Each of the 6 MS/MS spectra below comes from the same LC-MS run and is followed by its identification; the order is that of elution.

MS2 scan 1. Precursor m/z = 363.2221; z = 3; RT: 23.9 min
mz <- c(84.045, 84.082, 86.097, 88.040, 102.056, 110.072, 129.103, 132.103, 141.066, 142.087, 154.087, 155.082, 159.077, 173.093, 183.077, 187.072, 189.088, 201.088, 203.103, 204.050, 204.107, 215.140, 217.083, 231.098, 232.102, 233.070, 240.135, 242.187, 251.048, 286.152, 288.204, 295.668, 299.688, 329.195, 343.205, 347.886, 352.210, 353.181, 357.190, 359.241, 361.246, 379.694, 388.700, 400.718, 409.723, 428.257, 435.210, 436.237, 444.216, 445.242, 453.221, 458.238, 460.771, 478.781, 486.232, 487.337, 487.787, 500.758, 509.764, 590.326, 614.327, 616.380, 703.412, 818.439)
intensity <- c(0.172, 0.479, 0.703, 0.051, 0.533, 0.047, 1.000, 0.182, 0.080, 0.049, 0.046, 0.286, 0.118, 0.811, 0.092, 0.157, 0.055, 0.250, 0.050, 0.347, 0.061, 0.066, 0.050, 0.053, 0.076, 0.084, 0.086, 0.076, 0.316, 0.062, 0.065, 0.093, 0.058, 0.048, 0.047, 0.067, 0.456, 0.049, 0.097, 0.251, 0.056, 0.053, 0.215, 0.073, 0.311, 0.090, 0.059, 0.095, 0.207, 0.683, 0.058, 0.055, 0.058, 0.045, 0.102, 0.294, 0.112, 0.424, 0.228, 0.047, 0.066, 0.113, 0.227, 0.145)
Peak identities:
mz,ion
132.103,y1 +L
361.246,y3 +KT
286.152,b2 +RE
357.190,b3 +A
486.232,b4 +E
614.327,b5 +K
428.257,b7^2 +IK
478.781,b8^2 +T
215.140,y2-H2O
329.195,a3
458.238,a4
84.045,imm. E-H2O
84.082,imm. K-NH3
86.097,imm. L/I
102.056,imm. E
Best match: REAEKIKTL
Estimated confidence: highly likely
Not ruled out: nothing close
Apparently also in the isolation window: AEADSEKARL/3 at m/z 363.86, with b2 201.088, y2 288.204, y3 359.241, y4 487.337, y5 616.380, y6 703.412, y7 818.439

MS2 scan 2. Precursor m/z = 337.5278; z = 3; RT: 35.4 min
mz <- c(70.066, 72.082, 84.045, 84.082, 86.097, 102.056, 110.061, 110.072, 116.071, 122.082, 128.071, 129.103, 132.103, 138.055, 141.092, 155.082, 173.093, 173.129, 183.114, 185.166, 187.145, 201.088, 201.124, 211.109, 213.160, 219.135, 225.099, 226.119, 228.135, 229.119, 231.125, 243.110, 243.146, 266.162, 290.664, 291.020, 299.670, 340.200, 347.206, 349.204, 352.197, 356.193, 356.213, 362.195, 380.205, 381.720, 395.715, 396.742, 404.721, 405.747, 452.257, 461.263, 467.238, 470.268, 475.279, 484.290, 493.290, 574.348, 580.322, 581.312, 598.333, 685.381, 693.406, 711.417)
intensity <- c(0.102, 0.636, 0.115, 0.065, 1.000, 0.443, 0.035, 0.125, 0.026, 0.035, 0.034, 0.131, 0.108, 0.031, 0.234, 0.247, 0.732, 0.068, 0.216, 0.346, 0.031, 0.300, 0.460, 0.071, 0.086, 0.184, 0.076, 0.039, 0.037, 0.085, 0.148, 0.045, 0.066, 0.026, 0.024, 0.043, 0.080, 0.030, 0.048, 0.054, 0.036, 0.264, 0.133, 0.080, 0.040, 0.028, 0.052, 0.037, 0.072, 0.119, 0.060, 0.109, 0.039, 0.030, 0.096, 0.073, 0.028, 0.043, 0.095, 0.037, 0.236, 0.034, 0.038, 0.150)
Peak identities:
mz,ion
132.103,y1 +L
219.135,y2 +S
356.193,y3 +H
484.290,y4 +K
598.333,y5 +N
299.670,y5^2
711.417,y6 +L
356.213,y6^2
405.747,y7^2 +V
470.268,y8^2 +E
201.088,b2 +AE
201.124,y2-H2O
580.322,y5-H2O
581.312,y5-NH3
290.664,y5-H2O^2
693.406,y6-H2O
347.206,y6-H2O^2
396.742,y7-H2O^2
461.263,y8-H2O^2
173.093,a2
185.166,VL-CO internal
211.109,EV-H2O internal
213.160,VL internal
225.099,HS internal
228.135,LN internal
229.119,EV internal
243.146,NK internal
266.162,KH internal
380.205,NKH internal
467.238,NKHS internal
493.290,LNKH internal
72.082,imm. V
84.045,imm. E-H2O
84.082,imm. K-NH3
86.097,imm. L/I
102.056,imm. E
110.072,imm. H
Best match: AEVLNKHSL
Estimated confidence: almost certain
Not ruled out: nothing close

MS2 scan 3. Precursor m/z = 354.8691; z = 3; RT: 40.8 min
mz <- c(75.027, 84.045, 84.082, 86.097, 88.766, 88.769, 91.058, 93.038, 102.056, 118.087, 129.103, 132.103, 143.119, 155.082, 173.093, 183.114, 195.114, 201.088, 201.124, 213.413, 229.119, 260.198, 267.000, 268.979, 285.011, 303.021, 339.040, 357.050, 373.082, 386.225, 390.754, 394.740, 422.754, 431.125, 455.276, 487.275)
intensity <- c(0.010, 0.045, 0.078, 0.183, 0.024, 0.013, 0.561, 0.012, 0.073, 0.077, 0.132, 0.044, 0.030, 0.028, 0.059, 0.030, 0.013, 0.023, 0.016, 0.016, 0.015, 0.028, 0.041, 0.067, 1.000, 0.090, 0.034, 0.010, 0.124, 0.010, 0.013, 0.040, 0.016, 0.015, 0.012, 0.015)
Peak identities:
mz,ion
118.087,y1 +V
195.114,b3^2 +KLM(ox)
229.119,y2-H2O
84.045,imm. E-H2O
84.082,imm. K-NH3
86.097,imm. L/I
102.056,imm. E
Best match: KLM(ox)EKGIEV
Estimated confidence: highly likely
Not ruled out: nothing close

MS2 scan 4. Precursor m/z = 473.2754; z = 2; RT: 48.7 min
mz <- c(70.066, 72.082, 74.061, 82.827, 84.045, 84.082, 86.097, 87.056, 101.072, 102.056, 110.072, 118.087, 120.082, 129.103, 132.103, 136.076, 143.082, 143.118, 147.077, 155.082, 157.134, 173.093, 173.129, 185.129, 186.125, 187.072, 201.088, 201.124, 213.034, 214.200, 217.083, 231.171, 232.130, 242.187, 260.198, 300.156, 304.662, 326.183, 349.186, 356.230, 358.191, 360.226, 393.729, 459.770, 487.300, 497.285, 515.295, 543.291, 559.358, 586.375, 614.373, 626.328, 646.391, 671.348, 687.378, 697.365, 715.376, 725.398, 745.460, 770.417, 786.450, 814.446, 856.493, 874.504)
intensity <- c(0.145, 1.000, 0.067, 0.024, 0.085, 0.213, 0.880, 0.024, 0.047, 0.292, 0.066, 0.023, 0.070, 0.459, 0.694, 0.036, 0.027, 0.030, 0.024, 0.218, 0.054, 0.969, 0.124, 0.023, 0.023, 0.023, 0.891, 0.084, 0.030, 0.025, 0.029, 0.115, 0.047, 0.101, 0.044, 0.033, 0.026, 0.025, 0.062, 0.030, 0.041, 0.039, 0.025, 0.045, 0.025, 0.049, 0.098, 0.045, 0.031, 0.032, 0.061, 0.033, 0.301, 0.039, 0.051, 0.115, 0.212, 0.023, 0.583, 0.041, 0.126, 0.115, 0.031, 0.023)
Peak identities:
mz,ion
132.103,y1 +L
231.171,y2 +V
559.358,y5 +RAT
646.391,y6 +S
745.460,y7 +V
874.504,y8 +E
201.088,b2 +AE
300.156,b3 +V
543.291,b5 +SR
715.376,b7 +AT
358.191,b7^2
814.446,b8 +V
856.493,y8-H2O
697.365,b7-H2O
349.186,b7-H2O^2
173.093,a2
515.295,a5
687.378,a7
786.450,a8
173.129,TV-CO internal
201.124,TV internal
72.082,imm. V
74.061,imm. T
84.045,imm. E-H2O
86.097,imm. L/I
102.056,imm. E
Best match: AEVSRATVL
Estimated confidence: almost certain
Not ruled out: nothing close

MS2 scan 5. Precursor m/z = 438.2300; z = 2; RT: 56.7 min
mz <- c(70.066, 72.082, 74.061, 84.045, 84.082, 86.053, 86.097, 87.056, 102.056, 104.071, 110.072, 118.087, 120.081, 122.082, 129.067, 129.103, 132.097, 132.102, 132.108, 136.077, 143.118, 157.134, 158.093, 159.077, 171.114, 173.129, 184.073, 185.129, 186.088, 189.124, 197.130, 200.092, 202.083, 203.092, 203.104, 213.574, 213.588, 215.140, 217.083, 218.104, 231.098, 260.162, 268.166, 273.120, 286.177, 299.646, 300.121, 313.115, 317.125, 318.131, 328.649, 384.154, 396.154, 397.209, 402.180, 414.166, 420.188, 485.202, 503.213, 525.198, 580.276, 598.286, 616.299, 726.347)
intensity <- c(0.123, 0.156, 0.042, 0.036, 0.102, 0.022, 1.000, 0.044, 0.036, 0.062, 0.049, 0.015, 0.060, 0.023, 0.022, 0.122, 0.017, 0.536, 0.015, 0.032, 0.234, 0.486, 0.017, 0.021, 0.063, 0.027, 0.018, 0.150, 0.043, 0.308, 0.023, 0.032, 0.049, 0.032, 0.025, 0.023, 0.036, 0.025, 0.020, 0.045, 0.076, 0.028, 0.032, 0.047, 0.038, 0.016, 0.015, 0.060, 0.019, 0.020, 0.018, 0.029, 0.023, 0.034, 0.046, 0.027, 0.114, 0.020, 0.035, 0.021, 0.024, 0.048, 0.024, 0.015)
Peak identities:
mz,ion
132.102,y1 +L
189.124,y2 +G
260.162,y3 +A
185.129,b2 +AL
286.177,b3 +T
616.299,b6 +ESN
171.114,y2-H2O
268.166,b3-H2O
397.209,b4-H2O
598.286,b6-H2O
726.347,b8-H2O
157.134,a2
129.067,AG internal
158.093,NA-CO internal
184.073,SN-H2O internal
186.088,NA internal
197.130,LT-H2O internal
202.083,SN internal
203.104,TE-CO internal
215.140,LT internal
217.083,ES internal
231.098,TE internal
273.120,SNA internal
300.121,TES-H2O internal
318.131,TES internal
74.061,imm. T
84.045,imm. E-H2O
86.097,imm. L/I
87.056,imm. N
102.056,imm. E
Best match: ALTESNAGL
Estimated confidence: almost certain
Not ruled out: nothing close

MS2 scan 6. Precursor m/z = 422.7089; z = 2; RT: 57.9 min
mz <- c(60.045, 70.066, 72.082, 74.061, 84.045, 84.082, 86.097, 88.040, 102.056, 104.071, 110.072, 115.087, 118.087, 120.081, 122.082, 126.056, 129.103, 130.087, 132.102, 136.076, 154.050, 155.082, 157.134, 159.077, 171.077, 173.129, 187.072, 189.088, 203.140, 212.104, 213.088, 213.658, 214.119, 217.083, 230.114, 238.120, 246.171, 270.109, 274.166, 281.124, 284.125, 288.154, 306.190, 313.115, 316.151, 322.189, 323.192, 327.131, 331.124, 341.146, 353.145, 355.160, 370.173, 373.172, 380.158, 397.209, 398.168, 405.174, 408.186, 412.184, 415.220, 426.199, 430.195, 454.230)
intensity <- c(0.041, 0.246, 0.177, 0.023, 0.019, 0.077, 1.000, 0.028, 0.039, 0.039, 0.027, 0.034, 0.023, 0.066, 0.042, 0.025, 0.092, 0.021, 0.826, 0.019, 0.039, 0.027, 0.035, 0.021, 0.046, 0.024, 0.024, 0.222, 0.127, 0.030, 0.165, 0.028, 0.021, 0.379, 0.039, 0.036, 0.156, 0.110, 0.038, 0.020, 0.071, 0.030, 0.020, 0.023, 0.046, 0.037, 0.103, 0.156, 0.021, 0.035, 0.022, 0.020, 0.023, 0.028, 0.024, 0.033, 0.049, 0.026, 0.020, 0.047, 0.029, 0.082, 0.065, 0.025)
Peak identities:
mz,ion
132.102,y1 +L
203.140,y2 +A
415.220,y4 +PD
217.083,b2 +SE
316.151,b3 +V
373.172,b4 +G
430.195,b5 +G
397.209,y4-H2O
454.230,y5-H2O
355.160,b4-H2O
412.184,b5-H2O
60.045,a1
189.088,a2
288.154,a3
155.082,GP internal
159.077,DA-CO internal
187.072,DA internal
212.104,GGP internal
213.088,PD internal
214.119,VGG internal
270.109,GPD internal
284.125,PDA internal
327.131,GGPD internal
341.146,GPDA internal
70.066,imm. P
72.082,imm. V
84.045,imm. E-H2O
86.097,imm. L/I
88.040,imm. D
102.056,imm. E
Best match: SEVGGPDAL
Estimated confidence: almost certain
Not ruled out: nothing close

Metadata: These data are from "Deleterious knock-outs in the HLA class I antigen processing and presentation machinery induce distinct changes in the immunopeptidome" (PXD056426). The biological material was derived from Homo sapiens. The study examines how knocking out single genes of the HLA class I antigen processing and presentation machinery (B2M, TAP1, TAP2, TAPBP, IRF2, PDIA3, ERAP1, GANAB, SPPL3, CANX, CALR) in isogenic HAP1 cells changes the presented immunopeptidome compared with wild type cells. Three biological replicates per clone were immunoprecipitated for HLA-I peptides and measured by DDA and DIA, alongside shotgun proteomics. Keep in mind that nobody digested this sample with a protease before measuring it. Instrument: Q Exactive HF (fragmentation by HCD).